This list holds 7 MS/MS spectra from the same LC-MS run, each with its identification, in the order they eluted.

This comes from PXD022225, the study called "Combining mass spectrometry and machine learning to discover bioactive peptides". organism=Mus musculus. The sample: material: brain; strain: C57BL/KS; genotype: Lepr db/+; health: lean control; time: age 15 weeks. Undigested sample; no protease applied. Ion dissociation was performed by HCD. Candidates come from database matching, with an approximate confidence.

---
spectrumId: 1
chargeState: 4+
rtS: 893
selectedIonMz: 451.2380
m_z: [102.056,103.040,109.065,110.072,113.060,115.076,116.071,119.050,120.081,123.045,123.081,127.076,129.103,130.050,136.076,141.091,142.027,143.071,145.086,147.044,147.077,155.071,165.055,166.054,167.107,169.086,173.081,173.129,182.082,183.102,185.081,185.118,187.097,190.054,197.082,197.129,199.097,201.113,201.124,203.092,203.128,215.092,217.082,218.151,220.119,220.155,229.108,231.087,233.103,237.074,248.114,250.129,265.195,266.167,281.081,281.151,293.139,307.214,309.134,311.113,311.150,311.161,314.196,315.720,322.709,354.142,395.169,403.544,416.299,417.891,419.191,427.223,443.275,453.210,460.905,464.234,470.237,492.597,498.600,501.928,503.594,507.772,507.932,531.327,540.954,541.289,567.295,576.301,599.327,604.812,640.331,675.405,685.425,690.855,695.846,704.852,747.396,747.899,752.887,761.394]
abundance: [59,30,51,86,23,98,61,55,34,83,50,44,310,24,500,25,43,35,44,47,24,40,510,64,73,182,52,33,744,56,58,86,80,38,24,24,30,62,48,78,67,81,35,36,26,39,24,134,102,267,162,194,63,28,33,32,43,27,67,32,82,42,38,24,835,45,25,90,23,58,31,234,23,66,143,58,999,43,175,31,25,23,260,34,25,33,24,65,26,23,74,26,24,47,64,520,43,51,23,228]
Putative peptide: RENAKAKTDHGAEIVY (99%)
Precursor mass error: +6.1 ppm; Matched intensity: 41%; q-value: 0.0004; Order not fixed by the main ion series: R1-K5, A6-D9
Ion assignments: 102.056 is immonium E, 110.072 is immonium H, 136.076 is immonium Y, 182.082 is y1, 281.151 is y2, 354.142 is internal-TDH, 395.169 is internal-HGAE, 403.544 is b11^3, 427.223 is b12^3, 470.237 is b13^3, 507.772 is b9^2, 507.932 is b14^3, 540.954 is b15^3, 541.289 is b15^3 isotope, 567.295 is b10-H2O^2, 576.301 is b10^2, 599.327 is b5, 604.812 is b11^2, 640.331 is b12^2, 695.846 is b13-H2O^2, 704.852 is b13^2, 752.887 is b14-NH3^2, 761.394 is b14^2

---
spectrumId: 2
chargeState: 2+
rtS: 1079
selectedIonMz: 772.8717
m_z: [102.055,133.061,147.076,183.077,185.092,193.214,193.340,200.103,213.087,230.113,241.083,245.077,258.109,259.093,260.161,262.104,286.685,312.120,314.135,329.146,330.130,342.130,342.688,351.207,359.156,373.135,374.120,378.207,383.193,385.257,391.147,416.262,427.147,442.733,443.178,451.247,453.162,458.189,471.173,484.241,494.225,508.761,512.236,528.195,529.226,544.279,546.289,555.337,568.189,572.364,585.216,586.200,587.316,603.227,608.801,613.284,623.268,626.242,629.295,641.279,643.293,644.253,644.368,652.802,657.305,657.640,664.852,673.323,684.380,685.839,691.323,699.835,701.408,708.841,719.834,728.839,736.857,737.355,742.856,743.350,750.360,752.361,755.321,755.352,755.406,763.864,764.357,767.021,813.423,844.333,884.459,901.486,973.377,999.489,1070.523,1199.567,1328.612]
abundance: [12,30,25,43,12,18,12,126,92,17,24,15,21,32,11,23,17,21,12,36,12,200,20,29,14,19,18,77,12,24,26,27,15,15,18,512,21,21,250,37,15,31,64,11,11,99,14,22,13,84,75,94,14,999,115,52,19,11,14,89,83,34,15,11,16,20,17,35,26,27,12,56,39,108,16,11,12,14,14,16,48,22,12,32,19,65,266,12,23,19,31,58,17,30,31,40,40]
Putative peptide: AQEEADAEERRLQ (99%)
Precursor mass error: +4.0 ppm; Matched intensity: 44%; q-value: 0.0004; Order not fixed by the main ion series: A7-E8
Ion assignments: 102.055 is immonium E, 147.076 is y1, 183.077 is b2-NH3, 200.103 is b2, 230.113 is internal-QE-CO, 241.083 is internal-EE-H2O, 258.109 is internal-QE, 259.093 is internal-EE, 260.161 is y2, 312.120 is b3-NH3, 329.146 is b3, 330.130 is internal-EEA, 416.262 is y3, 442.733 is y7-NH3^2, 451.247 is y7^2, 458.189 is b4, 508.761 is y8^2, 529.226 is b5, 544.279 is y9^2, 555.337 is y4-NH3, 572.364 is y4, 608.801 is y10^2, 626.242 is b6-H2O, 643.293 is b11^2, 644.253 is b6, 673.323 is y11^2, 684.380 is y5-NH3, 691.323 is b12-NH3^2, 699.835 is b12^2, 701.408 is y5, 728.839 is y12-NH3^2, 737.355 is y12^2, 763.864 is prec-H2O^2, 764.357 is prec-NH3^2, 813.423 is y6-NH3, 844.333 is b8, 884.459 is y7-NH3, 901.486 is y7, 973.377 is b9, 999.489 is y8-NH3, 1070.523 is y9-NH3, 1199.567 is y10-NH3, 1328.612 is y11-NH3

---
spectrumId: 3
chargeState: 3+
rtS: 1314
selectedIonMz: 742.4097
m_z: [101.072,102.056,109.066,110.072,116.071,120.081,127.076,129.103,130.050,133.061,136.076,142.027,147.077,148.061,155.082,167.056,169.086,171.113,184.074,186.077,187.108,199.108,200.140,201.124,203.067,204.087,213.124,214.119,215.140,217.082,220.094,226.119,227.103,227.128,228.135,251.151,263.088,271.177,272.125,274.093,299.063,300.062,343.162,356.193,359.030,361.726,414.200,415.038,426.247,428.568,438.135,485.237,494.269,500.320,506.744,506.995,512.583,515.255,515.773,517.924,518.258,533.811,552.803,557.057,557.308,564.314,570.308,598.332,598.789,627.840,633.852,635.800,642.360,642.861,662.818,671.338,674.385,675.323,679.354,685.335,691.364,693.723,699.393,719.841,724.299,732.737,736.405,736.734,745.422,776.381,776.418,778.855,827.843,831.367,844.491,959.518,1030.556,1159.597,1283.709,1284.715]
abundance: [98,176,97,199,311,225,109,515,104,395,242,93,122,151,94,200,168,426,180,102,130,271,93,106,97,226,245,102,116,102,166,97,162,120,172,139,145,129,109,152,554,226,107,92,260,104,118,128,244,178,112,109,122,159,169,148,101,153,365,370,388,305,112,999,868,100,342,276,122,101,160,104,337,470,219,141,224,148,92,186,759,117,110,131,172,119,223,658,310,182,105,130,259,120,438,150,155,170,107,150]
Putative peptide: RRPSPKESKEADVATVRLGE (90%)
Precursor mass error: +6.7 ppm; Matched intensity: 23%; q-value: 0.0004; Order not fixed by the main ion series: R1-K6, S8-K9, T15-G19
Ion assignments: 102.056 is immonium E, 130.050 is y1-H2O, 148.061 is y1, 361.726 is b6^2, 426.247 is b7^2, 533.811 is b9^2, 598.332 is b10^2, 633.852 is b11^2, 674.385 is y6, 679.354 is y13-NH3^2, 691.364 is b12^2, 736.405 is prec-H2O^3, 736.734 is prec-NH3^3, 745.422 is y7, 776.418 is b14^2, 844.491 is y8, 959.518 is y9, 1030.556 is y10, 1159.597 is y11
Likely also present: AEAAAAPAPAAGPGQM[Oxidation]S (2+, m/z 742.35): 272.125 is b3, 343.162 is b4, 414.200 is b5, 485.237 is b6, 831.367 is y9

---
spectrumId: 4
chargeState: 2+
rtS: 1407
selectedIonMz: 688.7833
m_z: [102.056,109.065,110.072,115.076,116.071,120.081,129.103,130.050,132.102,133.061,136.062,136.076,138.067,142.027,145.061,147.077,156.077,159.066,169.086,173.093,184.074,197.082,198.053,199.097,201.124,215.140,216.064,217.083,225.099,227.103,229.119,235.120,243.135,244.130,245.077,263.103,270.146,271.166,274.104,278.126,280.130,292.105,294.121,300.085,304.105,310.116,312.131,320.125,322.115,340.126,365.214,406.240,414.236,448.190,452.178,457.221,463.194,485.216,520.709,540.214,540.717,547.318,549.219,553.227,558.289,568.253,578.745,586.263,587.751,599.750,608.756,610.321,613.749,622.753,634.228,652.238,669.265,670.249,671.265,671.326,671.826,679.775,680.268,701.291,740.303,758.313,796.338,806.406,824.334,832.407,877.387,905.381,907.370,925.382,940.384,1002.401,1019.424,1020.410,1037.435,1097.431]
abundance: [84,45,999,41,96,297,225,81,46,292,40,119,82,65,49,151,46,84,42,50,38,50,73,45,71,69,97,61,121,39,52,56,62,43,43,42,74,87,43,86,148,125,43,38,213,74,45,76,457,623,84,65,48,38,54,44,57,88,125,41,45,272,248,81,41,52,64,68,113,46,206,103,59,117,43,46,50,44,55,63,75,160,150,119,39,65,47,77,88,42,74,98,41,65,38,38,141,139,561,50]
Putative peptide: DSHPSYHTDGFN (99%)
Precursor mass error: +6.6 ppm; Matched intensity: 58%; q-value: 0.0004; Order not fixed by the main ion series: D1-S2, S5-H7
Ion assignments: 110.072 is immonium H, 120.081 is immonium F, 133.061 is y1, 136.076 is immonium Y, 217.083 is internal-TD, 225.099 is internal-SH, 235.120 is internal-HP, 263.103 is y2-NH3, 274.104 is internal-TDG, 280.130 is y2, 312.131 is a3, 320.125 is y3-NH3, 322.115 is b3-H2O, 340.126 is b3, 452.178 is y4, 463.194 is b8^2, 485.216 is internal-HPSY, 520.709 is b9^2, 540.214 is b10-H2O^2, 540.717 is b10-H2O^2 isotope, 549.219 is b10^2, 553.227 is y5, 578.745 is y10-H2O^2, 586.263 is internal-PSYHT, 587.751 is y10^2, 613.749 is b11-H2O^2, 622.753 is b11^2, 669.265 is b6-H2O, 679.775 is prec-H2O^2, 680.268 is prec-NH3^2, 701.291 is internal-PSYHTD, 796.338 is a7, 824.334 is b7, 907.370 is b8-H2O, 925.382 is b8, 940.384 is y8, 1019.424 is y9-H2O, 1020.410 is y9-NH3, 1037.435 is y9, 1097.431 is b10

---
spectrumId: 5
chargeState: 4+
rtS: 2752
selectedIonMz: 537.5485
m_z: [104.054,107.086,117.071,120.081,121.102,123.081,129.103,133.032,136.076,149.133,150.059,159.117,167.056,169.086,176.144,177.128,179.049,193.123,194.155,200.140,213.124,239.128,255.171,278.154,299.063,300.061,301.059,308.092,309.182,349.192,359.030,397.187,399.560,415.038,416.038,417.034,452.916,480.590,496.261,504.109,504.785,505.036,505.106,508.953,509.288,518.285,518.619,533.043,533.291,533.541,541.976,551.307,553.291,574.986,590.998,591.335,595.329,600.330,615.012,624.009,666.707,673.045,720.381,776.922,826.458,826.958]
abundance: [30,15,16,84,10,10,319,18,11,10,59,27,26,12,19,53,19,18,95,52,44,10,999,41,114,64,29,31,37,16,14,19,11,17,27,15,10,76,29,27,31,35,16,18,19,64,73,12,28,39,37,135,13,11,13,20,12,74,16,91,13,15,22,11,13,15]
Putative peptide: [Acetyl]-ARPRPREYKAGDLVFAKM (90%)
Precursor mass error: +8.3 ppm; Matched intensity: 29%; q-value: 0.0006; Order not fixed by the main ion series: R2-K9, A10-D12
Ion assignments: 104.054 is immonium M, 120.081 is immonium F, 136.076 is immonium Y, 150.059 is y1, 278.154 is y2, 349.192 is y3, 399.560 is b9^3, 480.590 is b12^3, 496.261 is y4, 509.288 is y17^4, 518.285 is b13^3, 518.619 is b13^3 isotope, 533.043 is prec-H2O^4, 533.291 is prec-NH3^4, 533.541 is prec-NH3^4 isotope, 551.307 is b14^3, 595.329 is y5, 600.330 is b15^3, 624.009 is b16^3, 666.707 is b17^3, 720.381 is b12^2, 776.922 is b13^2, 826.458 is b14^2, 826.958 is b14^2 isotope

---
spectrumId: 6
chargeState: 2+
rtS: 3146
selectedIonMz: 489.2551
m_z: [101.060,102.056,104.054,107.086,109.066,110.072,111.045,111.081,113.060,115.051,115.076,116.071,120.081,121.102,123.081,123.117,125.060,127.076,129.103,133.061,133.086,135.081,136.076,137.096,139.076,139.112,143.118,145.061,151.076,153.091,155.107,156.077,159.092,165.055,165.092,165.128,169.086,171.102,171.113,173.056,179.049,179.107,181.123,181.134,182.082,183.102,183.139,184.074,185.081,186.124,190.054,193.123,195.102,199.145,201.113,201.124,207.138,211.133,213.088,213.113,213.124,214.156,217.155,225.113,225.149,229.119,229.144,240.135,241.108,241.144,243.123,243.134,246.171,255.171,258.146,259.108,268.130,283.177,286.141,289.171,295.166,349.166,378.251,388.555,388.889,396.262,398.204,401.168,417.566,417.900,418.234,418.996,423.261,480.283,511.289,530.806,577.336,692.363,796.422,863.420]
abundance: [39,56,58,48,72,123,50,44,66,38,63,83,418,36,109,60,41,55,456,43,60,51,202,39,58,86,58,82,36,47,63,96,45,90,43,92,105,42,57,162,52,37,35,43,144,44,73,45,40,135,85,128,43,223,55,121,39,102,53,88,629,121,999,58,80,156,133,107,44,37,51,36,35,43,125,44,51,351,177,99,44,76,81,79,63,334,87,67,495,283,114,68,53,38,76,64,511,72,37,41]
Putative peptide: DGLDPGKLY (99%)
Precursor mass error: +9.3 ppm; Matched intensity: 17%; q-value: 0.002; Order not fixed by the main ion series: D1-G2
Ion assignments: 136.076 is immonium Y, 145.061 is a2, 173.056 is b2, 182.082 is y1, 258.146 is a3, 268.130 is b3-H2O, 286.141 is b3, 289.171 is y5^2, 295.166 is y2, 401.168 is b4, 423.261 is y3, 480.283 is y4, 577.336 is y5, 692.363 is y6, 796.422 is b8

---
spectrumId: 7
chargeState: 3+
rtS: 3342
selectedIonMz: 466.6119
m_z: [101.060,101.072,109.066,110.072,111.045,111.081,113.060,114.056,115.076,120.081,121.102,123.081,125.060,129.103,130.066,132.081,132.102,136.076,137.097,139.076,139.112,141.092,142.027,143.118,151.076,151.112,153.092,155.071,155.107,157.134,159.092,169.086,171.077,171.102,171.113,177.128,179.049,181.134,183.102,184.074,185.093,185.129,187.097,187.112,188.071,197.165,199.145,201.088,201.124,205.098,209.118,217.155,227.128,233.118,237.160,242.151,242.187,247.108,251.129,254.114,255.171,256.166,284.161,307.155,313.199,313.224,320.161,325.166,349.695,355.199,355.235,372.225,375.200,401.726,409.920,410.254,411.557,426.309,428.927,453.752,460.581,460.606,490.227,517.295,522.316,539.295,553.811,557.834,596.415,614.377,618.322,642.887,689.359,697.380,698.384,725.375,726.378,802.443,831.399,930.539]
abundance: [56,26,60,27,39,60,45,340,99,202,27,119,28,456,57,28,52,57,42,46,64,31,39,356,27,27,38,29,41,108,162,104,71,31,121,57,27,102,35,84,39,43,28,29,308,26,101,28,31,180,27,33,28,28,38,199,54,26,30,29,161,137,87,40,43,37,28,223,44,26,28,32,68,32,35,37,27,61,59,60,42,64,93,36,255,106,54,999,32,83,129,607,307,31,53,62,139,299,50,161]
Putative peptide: [Acetyl]-AGIAIKLAKDREA (99%)
Precursor mass error: +7.2 ppm; Matched intensity: 45%; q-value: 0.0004; Order not fixed by the main ion series: R11-A13
Ion assignments: 114.056 is b1, 171.077 is b2, 201.088 is y2-H2O, 242.151 is internal-GIA, 256.166 is a3, 284.161 is b3, 313.224 is internal-AIK, 355.199 is b4, 355.235 is b7^2, 372.225 is y10^3, 375.200 is y3, 401.726 is y7^2, 409.920 is y11^3, 410.254 is y11^3 isotope, 426.309 is internal-IAIK, 428.927 is y12^3, 460.606 is prec-H2O^3, 490.227 is y4, 522.316 is y9^2, 557.834 is y10^2, 614.377 is y11^2, 618.322 is y5, 642.887 is y12^2, 689.359 is y6, 802.443 is y7, 930.539 is y8